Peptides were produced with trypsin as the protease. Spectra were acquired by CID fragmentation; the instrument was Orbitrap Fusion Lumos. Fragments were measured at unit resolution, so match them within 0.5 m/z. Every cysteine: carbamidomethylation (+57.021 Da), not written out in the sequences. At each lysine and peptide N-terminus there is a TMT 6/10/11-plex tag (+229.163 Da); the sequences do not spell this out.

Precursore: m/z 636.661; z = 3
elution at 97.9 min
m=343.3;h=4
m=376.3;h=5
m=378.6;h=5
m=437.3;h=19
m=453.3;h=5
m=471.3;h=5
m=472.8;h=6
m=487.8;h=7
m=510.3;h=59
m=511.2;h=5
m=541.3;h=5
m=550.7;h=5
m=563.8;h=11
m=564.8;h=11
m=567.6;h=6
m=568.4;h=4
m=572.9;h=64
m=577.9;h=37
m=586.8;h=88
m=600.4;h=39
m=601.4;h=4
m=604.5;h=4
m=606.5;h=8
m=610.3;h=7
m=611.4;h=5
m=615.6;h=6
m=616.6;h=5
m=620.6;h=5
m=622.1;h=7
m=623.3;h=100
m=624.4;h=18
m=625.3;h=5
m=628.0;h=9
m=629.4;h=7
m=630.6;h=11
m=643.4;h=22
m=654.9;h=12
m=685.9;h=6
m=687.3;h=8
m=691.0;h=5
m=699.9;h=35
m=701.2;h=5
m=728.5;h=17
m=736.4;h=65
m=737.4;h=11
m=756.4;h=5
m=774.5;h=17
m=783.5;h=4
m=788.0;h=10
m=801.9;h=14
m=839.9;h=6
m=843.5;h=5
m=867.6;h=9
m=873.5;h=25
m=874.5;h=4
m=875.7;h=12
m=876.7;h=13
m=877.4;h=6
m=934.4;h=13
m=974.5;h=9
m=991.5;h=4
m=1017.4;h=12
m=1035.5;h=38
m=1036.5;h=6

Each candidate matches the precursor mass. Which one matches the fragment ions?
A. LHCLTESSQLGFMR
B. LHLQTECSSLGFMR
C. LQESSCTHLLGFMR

C, sequence LQESSCTHLLGFMR. Totals of matched b and y ions: 12 for A, 10 for B and 25 for C.

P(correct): 0.99
Assigned peaks:
453.3: y3+
510.3: y4+
623.3: y5+
736.4: y6+
873.5: y7+
437.3: y7++
974.5: y8+
487.8: y8++
654.9: y11++
783.5: y13++
343.3: b1+
471.3: b2+
600.4: b3+
687.3: b4+
774.5: b5+
934.4: b6+
1035.5: b7+
586.8: b8++
643.4: b9++
699.9: b10++
728.5: b11++
801.9: b12++
867.6: b13++
756.4: b5-H2O+
577.9: b8-H2O++
630.6: p-H2O+++
511.2: y4+ 13C
601.4: b3+ 13C
624.4: y5+ 13C
737.4: y6+ 13C
874.5: y7+ 13C
1036.5: b7+ 13C